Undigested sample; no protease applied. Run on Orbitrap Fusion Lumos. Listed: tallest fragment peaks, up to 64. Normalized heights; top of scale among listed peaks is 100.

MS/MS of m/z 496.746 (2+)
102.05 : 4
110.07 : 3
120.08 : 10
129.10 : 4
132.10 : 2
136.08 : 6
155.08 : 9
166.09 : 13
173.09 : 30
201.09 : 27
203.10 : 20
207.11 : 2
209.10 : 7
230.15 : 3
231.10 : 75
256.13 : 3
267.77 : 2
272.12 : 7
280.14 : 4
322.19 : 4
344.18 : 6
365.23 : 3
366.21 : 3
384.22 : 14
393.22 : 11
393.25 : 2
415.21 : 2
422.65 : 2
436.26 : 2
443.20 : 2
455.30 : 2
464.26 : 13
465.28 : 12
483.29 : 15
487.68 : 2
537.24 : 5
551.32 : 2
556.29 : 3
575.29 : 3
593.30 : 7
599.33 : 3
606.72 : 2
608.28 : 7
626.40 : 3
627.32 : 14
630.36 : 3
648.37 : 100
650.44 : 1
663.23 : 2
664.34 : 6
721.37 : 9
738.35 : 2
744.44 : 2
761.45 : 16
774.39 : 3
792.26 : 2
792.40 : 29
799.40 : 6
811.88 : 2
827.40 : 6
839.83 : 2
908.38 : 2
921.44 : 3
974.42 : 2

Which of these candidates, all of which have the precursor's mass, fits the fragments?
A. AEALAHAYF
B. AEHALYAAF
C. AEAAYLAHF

Final answer: A, AEALAHAYF. The number of matched b and y ions is 11 for A, 5 for B and 7 for C.

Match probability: 0.99
Marked peaks:
mz,ion
166.09,y1 +F
537.24,y4 +HAY
608.28,y5 +A
721.37,y6 +L
792.40,y7 +A
921.44,y8 +E
201.09,b2 +AE
272.12,b3 +A
593.30,b6 +LAH
664.34,b7 +A
827.40,b8 +Y
575.29,b6-H2O
173.09,a2
799.40,a8
280.14,int. AHA
322.19,int. LAH
393.22,int. ALAH
443.20,int. AHAY
102.05,immonium E
110.07,immonium H
120.08,immonium F
136.08,immonium Y